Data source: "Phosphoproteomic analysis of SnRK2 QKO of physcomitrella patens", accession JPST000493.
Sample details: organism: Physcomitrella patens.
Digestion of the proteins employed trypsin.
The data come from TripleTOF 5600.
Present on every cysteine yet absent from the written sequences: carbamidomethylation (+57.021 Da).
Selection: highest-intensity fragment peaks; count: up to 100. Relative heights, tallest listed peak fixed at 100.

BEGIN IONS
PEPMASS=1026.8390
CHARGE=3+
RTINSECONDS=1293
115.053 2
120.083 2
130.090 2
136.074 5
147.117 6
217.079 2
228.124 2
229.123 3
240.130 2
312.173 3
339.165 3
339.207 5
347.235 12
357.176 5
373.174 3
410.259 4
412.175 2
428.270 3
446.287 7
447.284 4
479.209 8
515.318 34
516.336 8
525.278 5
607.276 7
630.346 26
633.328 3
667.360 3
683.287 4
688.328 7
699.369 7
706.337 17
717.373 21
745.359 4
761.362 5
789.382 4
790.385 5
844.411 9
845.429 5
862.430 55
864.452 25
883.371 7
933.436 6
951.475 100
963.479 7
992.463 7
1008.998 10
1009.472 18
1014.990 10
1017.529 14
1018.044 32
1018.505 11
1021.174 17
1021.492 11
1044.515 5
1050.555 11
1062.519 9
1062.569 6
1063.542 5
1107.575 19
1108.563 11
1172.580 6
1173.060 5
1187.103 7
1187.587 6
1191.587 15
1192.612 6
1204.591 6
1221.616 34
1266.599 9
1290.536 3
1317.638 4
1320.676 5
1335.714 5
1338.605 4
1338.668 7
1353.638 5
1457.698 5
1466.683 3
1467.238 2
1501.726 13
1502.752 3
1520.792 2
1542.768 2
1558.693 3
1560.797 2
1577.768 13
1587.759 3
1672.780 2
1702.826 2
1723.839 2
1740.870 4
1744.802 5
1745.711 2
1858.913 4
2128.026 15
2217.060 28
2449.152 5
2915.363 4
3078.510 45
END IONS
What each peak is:
347.235,y3 +TVK
515.318,y5 +PA
630.346,y6 +D
717.373,y7 +S
864.452,y8 +F
951.475,y9 +S
1050.555,y10 +V
1107.575,y11 +G
1221.616,y12 +N
1577.768,y16
789.382,y16²⁺
1740.870,y17 +Y
1008.998,y19²⁺ +EF
2217.060,y21 +TV
1187.103,y23²⁺ +GV
479.209,b4
607.276,b5 +Q
706.337,b6 +V
862.430,b8 +GV
963.479,b9 +T
1191.587,b11 +VE
1338.668,b12 +F
1501.726,b13 +Y
1744.802,b16 +GGE
2128.026,b20
2449.152,b23 +SFS
699.369,y7-H2O
1204.591,y12-NH3
1502.752,y15-H2O
1723.839,y17-NH3
688.328,b6-H2O
745.359,b7-H2O
844.411,b8-H2O
1044.515,b10-H2O
2915.363,b28-NH3
1021.174,parent-NH3³⁺
3078.510,parent
339.165,int. VEQ-H2O
357.176,int. VEQ
120.083,imm. F
136.074,imm. Y
Match: YSVEQVGVTVEFYGGELNGVSFSDPATVK
P(correct): 99%
PTMs: none
Calculated mass: 3077.4870 Da
Error: +2.7 ppm
Intensity explained: 66%
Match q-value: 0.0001
Observed mass: 3077.495 Da